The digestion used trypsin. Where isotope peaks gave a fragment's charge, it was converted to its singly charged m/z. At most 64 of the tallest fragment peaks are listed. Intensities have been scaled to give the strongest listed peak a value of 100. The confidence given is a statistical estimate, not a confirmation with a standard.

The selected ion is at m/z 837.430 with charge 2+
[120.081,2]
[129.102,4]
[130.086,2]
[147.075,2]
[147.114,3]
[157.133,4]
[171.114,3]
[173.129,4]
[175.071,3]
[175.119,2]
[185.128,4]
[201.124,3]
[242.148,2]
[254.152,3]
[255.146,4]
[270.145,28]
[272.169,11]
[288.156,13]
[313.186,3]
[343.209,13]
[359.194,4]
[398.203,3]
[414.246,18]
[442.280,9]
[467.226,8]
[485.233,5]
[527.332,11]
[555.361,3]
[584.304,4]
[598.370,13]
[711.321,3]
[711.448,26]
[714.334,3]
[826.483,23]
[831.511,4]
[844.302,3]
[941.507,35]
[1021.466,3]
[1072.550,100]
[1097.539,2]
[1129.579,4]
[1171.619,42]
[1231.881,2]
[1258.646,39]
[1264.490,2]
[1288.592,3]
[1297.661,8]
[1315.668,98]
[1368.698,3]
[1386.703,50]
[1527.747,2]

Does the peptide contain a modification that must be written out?
No reportable modification.

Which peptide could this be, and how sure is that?
SSIAGSVMDDLAIAAPR
Chance of being right: 0.99

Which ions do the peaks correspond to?
147.075  a_2
157.133  int IA-CO
173.129  int SI-CO
175.071  b_2
175.119  y_1
185.128  int IA
201.124  int SI
242.148  int IAG
255.146  y_2-NH3
270.145  b_3-H2O
272.169  y_2
288.156  b_3
343.209  y_3
359.194  b_4
398.203  b_5-H2O
414.246  y_4
485.233  b_6-H2O
527.332  y_5
584.304  b_7-H2O
598.370  y_6
711.448  y_7
826.483  y_8
941.507  y_9
1072.550  y_10
1171.619  y_11
1258.646  y_12
1297.661  y_13-H2O
1315.668  y_13
1368.698  y_14-H2O
1386.703  y_14

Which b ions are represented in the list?
b2, b3 and b4.

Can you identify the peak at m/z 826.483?
It is y_8 at m/z 826.483: the last 8 residues (DLAIAAPR), charge 1+.

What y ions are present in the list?
y1, y2, y3, y4, y5, y6, y7, y8, y9, y10, y11, y12, y13 and y14.

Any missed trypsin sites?
Zero missed sites.